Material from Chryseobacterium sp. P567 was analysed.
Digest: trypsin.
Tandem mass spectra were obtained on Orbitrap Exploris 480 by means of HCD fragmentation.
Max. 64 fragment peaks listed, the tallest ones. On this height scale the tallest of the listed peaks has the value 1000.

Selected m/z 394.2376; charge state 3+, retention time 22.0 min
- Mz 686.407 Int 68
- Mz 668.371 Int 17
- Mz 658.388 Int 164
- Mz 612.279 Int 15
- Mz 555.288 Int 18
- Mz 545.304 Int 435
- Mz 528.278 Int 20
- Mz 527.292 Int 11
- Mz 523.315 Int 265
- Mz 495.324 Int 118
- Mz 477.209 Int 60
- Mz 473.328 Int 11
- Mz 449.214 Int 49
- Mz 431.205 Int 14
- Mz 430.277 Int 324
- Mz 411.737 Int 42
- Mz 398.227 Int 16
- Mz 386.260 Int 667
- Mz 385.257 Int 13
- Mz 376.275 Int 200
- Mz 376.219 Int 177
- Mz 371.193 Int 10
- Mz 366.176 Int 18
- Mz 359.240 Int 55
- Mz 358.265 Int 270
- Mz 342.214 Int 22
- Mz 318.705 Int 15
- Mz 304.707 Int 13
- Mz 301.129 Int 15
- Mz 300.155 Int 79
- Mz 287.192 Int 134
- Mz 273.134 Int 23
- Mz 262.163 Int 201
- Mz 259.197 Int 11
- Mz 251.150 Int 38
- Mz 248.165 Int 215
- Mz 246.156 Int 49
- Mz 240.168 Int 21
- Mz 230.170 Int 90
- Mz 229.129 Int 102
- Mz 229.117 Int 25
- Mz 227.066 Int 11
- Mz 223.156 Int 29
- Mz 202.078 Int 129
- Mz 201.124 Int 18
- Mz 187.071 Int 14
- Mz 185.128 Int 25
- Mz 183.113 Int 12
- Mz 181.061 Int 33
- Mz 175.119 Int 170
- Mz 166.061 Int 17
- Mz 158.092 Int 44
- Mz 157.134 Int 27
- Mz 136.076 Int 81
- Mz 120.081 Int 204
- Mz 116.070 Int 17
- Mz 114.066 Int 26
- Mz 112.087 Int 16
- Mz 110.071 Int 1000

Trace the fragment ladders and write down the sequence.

The neutral mass is 1179.691 Da for the 3+ precursor at m/z 394.2376.

Start at 19.018 (water plus a proton) and follow the y series from the C-terminus:
y1 175.119: +156.101 = R
y2 246.156: +71.037 = A
y3 359.240: +113.084 = L/I
y4 430.277: +71.037 = A
y5 545.304: +115.027 = D
y6 658.388: +113.084 = L/I
The last y ion falls 522.31 short of MH+, which corresponds to possibly H + R, after taking off the terminal +229.16

b series, reading in from the N-terminus, initial value a proton (1.007):
b1 287.192: +286.185 = G with the terminal +229.16
b2 386.260: +99.068 = V
b3 523.315: +137.055 = H

Spectrum assigned to (tmt)-GVHLDAIAR (calc. 1179.693 Da). Caveat: nothing in these steps tells L from I.

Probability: 0.99
Peak assignments: 110.07 = Imm-H, 112.09 = Imm-R-NH3, 157.13 = int. AI-CO, 158.09 = y1-NH3, 175.12 = y1, 185.13 = int. AI, 187.07 = int. DA, 201.12 = int. LD-CO, 223.16 = int. HL-CO, 229.12 = int. LD, 229.13 = y2-NH3, 230.17 = whole tag, 246.16 = y2, 251.15 = int. HL, 259.20 = a1, 262.16 = b3^2, 287.19 = b1, 300.16 = int. LDA, 318.71 = b4^2, 342.21 = y3-NH3, 358.27 = a2, 359.24 = y3, 366.18 = int. HLD, 371.19 = int. DAIA, 376.22 = b5^2, 386.26 = b2, 398.23 = y7^2, 411.74 = b6^2, 430.28 = y4, 495.32 = a3, 523.32 = b3, 527.29 = y5-H2O, 528.28 = y5-NH3, 545.30 = y5, 658.39 = y6